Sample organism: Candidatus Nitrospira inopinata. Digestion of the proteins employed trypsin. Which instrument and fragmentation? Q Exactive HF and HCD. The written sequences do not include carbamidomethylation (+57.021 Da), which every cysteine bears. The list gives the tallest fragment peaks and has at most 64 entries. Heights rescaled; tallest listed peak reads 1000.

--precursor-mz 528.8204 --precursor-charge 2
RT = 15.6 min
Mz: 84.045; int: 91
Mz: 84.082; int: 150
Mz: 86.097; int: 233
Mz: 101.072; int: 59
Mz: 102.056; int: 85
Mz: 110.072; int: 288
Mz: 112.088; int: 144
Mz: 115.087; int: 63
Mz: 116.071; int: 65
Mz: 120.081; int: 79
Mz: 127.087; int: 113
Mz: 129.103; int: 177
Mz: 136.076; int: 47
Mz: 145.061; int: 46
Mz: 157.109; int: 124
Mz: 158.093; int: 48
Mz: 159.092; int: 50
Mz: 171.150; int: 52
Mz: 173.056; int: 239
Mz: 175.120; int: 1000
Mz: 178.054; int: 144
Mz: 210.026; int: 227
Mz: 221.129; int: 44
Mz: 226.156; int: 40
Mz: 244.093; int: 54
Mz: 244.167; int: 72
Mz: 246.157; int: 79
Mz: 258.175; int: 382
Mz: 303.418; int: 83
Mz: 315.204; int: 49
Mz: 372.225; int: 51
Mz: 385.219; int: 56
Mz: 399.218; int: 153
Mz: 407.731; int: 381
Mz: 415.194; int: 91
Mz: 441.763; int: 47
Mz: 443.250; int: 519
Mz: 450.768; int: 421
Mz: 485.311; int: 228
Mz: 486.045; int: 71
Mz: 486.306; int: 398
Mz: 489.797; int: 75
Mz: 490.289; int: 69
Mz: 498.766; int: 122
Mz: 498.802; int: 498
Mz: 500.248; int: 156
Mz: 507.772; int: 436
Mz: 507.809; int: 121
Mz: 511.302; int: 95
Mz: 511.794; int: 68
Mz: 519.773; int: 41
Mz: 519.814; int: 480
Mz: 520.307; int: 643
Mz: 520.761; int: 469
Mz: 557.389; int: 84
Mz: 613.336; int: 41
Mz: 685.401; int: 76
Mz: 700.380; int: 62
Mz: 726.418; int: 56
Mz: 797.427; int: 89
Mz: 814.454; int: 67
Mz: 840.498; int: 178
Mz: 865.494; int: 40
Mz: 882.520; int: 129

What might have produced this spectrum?
RVEDILRR
Match probability: 98%
Not ruled out: nothing close

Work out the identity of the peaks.
y1	175.120
y4	557.389
y7^2	450.768
b3	385.219
b4	500.248
b5	613.336
b6	726.418
b7	882.520
b7^2	441.763
y1-H2O	157.109
y1-NH3	158.093
b7-NH3	865.494
precursor-H2O^2	519.814
precursor-NH3^2	520.307
E-H2O immonium	84.045
L/I immonium	86.097
E immonium	102.056
R-NH3 immonium	112.088

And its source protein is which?
Uroporphyrinogen decarboxylase (hemE, A0A0S4KT23), residues 300 to 307.

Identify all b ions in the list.
b3, b4, b5, b6 and b7.

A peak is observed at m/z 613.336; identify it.
m/z: 613.336 | Ion: b5 | Description: the first 5 residues (RVEDI), charge 1+

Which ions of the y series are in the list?
y1, y4 and y7.